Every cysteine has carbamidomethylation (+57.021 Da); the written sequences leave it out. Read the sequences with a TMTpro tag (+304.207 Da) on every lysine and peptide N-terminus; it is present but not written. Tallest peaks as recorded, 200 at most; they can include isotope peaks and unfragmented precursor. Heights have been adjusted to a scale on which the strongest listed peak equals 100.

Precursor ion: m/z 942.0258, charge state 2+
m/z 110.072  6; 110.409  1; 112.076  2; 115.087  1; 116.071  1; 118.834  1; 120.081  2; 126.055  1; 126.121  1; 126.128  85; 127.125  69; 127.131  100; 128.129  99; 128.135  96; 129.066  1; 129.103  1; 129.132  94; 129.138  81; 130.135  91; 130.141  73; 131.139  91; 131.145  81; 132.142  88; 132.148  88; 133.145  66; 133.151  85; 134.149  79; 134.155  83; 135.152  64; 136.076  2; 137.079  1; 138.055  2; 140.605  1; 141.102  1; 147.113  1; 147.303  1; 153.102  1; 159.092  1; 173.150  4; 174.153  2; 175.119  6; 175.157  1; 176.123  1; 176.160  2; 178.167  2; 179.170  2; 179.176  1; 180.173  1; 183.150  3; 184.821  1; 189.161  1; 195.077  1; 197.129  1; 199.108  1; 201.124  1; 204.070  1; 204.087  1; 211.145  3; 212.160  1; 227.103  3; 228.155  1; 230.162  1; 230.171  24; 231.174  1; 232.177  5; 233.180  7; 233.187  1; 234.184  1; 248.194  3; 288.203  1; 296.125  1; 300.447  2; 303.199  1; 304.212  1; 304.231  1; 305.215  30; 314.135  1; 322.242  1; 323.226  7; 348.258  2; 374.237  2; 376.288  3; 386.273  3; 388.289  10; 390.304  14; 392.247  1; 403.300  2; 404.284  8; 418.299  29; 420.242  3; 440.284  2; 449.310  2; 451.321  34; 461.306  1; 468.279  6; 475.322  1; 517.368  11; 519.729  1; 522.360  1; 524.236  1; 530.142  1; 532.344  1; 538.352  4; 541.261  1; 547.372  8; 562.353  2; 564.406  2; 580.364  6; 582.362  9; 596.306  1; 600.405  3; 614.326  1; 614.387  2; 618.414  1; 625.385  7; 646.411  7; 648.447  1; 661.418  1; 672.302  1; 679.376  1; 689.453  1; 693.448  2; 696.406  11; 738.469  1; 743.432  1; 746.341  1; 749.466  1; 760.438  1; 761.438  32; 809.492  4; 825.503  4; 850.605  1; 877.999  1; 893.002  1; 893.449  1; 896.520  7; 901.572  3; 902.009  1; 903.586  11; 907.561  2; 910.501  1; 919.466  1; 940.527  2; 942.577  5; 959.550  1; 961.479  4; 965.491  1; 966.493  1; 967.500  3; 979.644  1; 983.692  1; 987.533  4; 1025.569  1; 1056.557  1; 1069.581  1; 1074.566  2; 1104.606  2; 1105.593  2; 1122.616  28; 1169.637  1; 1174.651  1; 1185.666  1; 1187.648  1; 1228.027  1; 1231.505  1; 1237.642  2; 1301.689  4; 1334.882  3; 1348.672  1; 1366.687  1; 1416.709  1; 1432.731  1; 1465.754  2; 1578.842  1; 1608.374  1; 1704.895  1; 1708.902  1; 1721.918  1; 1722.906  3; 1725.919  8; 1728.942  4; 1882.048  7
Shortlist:
#1 IVEDPESLNMK, probability 0.99
Mods: only the fixed ones
Chemical formula: C70[13C]14H141N15[15N]4O26S
Mass error: +0.2 ppm
Bonds covered: 10 of 10
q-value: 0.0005
From protein: FAST kinase domain-containing protein 2, mitochondrial (FASTKD2, Q9NYY8)
Protein positions: 444-454
Measured neutral mass: 1882.037 Da
Order not fixed by the main ion series: none
Interpreted peaks: 451.321 y1, 582.362 y2, 696.406 y3, 809.492 y4, 896.520 y5, 1025.569 y6, 1122.616 y7, 1237.642 y8, 1366.687 y9, 1465.754 y10, 418.299 b1, 517.368 b2, 646.411 b3, 761.438 b4, 987.533 b6, 1074.566 b7, 1187.648 b8, 1301.689 b9, 1432.731 b10, 679.376 y3-NH3, 1104.606 y7-H2O, 1105.593 y7-NH3, 1348.672 y9-H2O, 743.432 b4-H2O, 1056.557 b7-H2O, 1169.637 b8-H2O, 390.304 a1, 618.414 a3, 199.108 int PE-CO, 201.124 int SL, 227.103 int PE, 296.125 int PES-H2O, 314.135 int PES, 541.261 int PESLN, 672.302 int PESLNM, 305.215 cleaved tag, 126.121 reporter, 126.128 reporter, 127.125 reporter, 127.131 reporter, 128.129 reporter, 128.135 reporter, 129.132 reporter, 129.138 reporter, 130.135 reporter, 130.141 reporter, 131.139 reporter, 131.145 reporter, 132.142 reporter, 132.148 reporter, 133.145 reporter, 133.151 reporter, 134.149 reporter, 134.155 reporter, 135.152 reporter

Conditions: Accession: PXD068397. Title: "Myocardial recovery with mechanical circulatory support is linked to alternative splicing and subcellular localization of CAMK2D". The origin of the sample is Homo sapiens. The sample was digested using trypsin. Tandem mass spectra were obtained on Q Exactive HF-X. Where isotope peaks gave a fragment's charge, it was converted to its singly charged m/z.